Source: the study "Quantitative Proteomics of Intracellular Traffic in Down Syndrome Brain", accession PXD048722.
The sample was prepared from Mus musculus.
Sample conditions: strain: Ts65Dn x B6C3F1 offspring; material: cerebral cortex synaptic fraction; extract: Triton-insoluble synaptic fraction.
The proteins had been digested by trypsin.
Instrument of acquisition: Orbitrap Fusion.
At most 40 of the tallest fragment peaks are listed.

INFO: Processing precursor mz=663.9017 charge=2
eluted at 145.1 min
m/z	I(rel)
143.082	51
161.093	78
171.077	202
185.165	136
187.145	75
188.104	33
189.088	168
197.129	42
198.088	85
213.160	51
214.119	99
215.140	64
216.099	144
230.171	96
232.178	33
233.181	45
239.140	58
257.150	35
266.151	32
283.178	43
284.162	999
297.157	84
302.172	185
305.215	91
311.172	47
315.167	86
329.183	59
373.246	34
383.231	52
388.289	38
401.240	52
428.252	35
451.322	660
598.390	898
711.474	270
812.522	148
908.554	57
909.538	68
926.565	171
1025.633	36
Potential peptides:
#1 STLVNTLFK(tmtpro) | almost certain, 99%
Mass error: +0.7 ppm; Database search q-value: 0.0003; Protein match: Neuronal-specific septin-3 (Septin3, Q9Z1S5); Organism: Mus musculus
What each peak is: 284.16 b3-H2O, 598.39 y2, 451.32 y1, 711.47 y3, 171.08 b2-H2O, 302.17 b3, 926.57 y5, 189.09 b2, 812.52 y4, 216.10 NT internal, 185.17 LV-CO internal, 214.12 VN internal, 305.22 cleaved tag, 315.17 VNT internal, 198.09 NT-H2O internal, 297.16 VNT-H2O internal, 161.09 a2, 187.15 TL-CO internal, 909.54 y5-NH3, 215.14 TL internal, 329.18 NTL internal, 908.55 y5-H2O, 383.23 b4-H2O, 401.24 b4, 213.16 LV internal, 311.17 NTL-H2O internal, 197.13 TL-H2O internal, 1025.63 y6, 428.25 TLVN internal, 373.25 a4, 188.10 NT-CO internal